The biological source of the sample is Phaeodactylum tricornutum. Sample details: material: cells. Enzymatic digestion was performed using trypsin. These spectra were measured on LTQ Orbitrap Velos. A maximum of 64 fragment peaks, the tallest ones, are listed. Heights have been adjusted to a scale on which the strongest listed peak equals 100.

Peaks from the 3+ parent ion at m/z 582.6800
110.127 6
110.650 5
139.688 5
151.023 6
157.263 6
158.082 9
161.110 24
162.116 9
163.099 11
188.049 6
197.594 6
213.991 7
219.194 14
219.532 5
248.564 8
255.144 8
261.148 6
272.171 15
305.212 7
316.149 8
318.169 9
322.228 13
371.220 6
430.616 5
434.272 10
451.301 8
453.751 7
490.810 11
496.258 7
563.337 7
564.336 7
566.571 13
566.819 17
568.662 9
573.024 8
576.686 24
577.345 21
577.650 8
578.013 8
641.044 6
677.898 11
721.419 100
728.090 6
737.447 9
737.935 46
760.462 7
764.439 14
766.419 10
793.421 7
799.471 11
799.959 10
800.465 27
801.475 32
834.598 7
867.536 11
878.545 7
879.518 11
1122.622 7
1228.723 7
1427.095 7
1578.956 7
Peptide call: (itraq8)-SSSSLLYK(itraq8)PR [0.85]
Modified residues: an iTRAQ 8-plex tag on the N-terminus and an iTRAQ 8-plex tag on K8; Explained intensity: 23%; Cleavages seen: 4 of 9; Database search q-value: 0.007; Measured neutral mass: 1745.018 Da; Residues whose order the peaks leave open: S2-L5, Y7-K8, P9-R10
Peak identities:
| m/z | ion |
|---|---|
| 255.144 | y2-NH3 |
| 272.171 | y2 |
| 305.212 | intact tag |
| 434.272 | y4++ |
| 490.810 | y5++ |
| 576.686 | p-H2O+++ |
| 677.898 | y9++ |
| 737.935 | b8++ |
| 766.419 | b5 |
| 867.536 | y4 |
| 879.518 | b6 |